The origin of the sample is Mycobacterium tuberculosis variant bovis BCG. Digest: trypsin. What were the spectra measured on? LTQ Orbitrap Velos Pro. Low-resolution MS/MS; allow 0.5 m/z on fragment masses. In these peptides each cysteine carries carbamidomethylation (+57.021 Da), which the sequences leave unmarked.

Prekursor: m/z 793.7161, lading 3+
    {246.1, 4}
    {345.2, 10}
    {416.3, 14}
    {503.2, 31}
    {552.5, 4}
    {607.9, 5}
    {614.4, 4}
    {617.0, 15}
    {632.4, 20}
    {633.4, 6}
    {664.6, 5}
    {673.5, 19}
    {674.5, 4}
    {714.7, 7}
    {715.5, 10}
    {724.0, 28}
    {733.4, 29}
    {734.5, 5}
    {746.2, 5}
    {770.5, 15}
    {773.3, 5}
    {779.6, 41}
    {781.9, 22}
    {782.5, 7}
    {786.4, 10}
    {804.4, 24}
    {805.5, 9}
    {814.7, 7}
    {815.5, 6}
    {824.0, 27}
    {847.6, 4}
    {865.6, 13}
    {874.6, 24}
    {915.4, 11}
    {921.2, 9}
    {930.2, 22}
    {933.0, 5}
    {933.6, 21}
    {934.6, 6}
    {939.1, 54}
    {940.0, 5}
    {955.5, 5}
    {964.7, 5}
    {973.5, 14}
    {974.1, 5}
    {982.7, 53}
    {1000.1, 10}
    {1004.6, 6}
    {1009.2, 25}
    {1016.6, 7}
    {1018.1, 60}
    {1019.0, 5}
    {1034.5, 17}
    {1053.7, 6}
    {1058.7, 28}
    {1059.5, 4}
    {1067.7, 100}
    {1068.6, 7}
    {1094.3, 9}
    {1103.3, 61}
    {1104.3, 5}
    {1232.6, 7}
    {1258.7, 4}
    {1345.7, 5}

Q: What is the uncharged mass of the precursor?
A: Evaluating 3 × (m/z − 1.00728) gives 2378.126 Da.

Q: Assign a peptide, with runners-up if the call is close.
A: TGRDDEATSAVELTEATESAVAR (confidence 99%)

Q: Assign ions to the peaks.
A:
ion	m/z
y2	246.1
y3	345.2
y4	416.3
y5 or b10 2+	503.2
b11 2+	552.5
b12-H2O 2+	607.9
y6-H2O	614.4
b12 2+	617.0
y6	632.4
y6 isotope	633.4
b13 2+	673.5
y14 2+ or b14 2+	724.0
y7	733.4
y7 isotope	734.5
b15-H2O 2+	779.6
y8-H2O	786.4
y8	804.4
y8 isotope	805.5
b16 2+	824.0
b17-H2O 2+	865.6
b17 2+	874.6
b9-H2O or y9-H2O	915.4
b18-H2O 2+	930.2
y9	933.6
y9 isotope	934.6
b18 2+	939.1
b19-H2O 2+	973.5
b19 2+	982.7
b10	1004.6
b20-H2O 2+	1009.2
y10-H2O	1016.6
b20 2+	1018.1
y10	1034.5
b21-H2O 2+	1058.7
b21 2+	1067.7
b22-H2O 2+	1094.3
b22 2+	1103.3
b12	1232.6
y12-H2O	1258.7
b13	1345.7

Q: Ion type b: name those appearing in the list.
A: b10, b11, b12, b13, b16, b17, b18, b19, b20, b21 and b22.

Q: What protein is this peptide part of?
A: Protein translocase subunit SecF (secF, P9WGN9), residues 7 to 29.

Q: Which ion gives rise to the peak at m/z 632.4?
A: At m/z 632.4 the ion is y6, which denotes the last 6 residues (ESAVAR), charge 1+.

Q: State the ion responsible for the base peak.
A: The annotation at m/z 1067.7 is b21 2+, which stands for the first 21 residues (TGRDDEATSAVELTEATESAV), charge 2+.